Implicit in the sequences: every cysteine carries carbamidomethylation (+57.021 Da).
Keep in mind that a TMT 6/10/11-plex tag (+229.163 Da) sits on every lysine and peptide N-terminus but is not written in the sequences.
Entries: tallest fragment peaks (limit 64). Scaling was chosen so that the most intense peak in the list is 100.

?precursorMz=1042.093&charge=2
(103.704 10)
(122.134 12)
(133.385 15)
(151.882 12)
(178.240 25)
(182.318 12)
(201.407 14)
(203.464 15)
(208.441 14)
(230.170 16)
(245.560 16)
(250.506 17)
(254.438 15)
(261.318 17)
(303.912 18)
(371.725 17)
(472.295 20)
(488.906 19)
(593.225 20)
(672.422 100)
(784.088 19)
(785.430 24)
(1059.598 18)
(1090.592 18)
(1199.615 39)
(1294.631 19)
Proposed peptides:
1. LEQGQAIDDLVPAQK (0.90)
Modified residues: only the fixed ones
Elemental formula: C86[13C]8H157N21[15N]2O29
Intensity explained: 37%
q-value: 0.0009
Organism: Felis catus
Measured neutral mass: 2082.171 Da
Order not shown by the fragments: L1-E2, Q3-Q5, A6-D9, L10-V11, P12-K15
Peak identities: 672.422 is y4+, 472.295 is b2+, 785.430 is b5+, 1199.615 is b9+, 230.170 is intact tag

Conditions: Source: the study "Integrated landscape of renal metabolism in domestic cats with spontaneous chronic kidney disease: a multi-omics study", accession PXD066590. The sample was obtained from Felis catus. Sample conditions: material: kidney cortex. Digest: trypsin. The instrument was Orbitrap Fusion Lumos.